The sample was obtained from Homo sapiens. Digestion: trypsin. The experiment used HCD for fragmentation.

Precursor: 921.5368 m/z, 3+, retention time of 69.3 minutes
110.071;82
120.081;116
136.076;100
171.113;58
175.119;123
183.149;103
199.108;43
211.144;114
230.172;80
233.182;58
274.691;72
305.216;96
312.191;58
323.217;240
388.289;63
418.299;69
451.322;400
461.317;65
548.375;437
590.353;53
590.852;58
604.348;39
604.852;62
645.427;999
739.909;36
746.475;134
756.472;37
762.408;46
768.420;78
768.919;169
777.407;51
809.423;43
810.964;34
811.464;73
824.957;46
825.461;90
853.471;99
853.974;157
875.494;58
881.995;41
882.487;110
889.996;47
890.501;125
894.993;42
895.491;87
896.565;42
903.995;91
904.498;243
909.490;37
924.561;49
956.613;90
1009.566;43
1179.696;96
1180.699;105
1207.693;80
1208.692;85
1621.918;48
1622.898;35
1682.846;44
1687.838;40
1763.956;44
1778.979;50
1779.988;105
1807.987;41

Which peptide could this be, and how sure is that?
(+304.21)-RPPTPAPWPSSGLGTPLTPPK(+304.21) (prob. 99%)

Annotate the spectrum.
451.322 = y1+, 548.375 = y2+, 274.691 = y2++, 645.427 = y3+, 323.217 = y3++, 746.475 = y4+, 956.613 = y6+, 461.317 = b1+, 756.472 = b4+, 924.561 = b6+, 1207.693 = b8+, 604.348 = b8++, 739.909 = b11++, 768.420 = b12++, 824.957 = b13++, 853.471 = b14++, 903.995 = b15++, 894.993 = b15-H2O++, 895.491 = b15-NH3++, 896.565 = a6+, 1179.696 = a8+, 171.113 = int GL, 183.149 = int PL-CO, 199.108 = int PT, 211.144 = int PL, 312.191 = int TPL, 305.216 = tag ion, 825.461 = b13++ 13C, 853.974 = b14++ 13C, 1180.699 = a8+ 13C, 1208.692 = b8+ 13C

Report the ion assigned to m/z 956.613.
m/z 956.613 corresponds to y6+, i.e. the last 6 residues (PLTPPK), charge 1+.

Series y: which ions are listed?
y1, y2, y3, y4 and y6.

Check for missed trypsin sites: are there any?
Count: 0.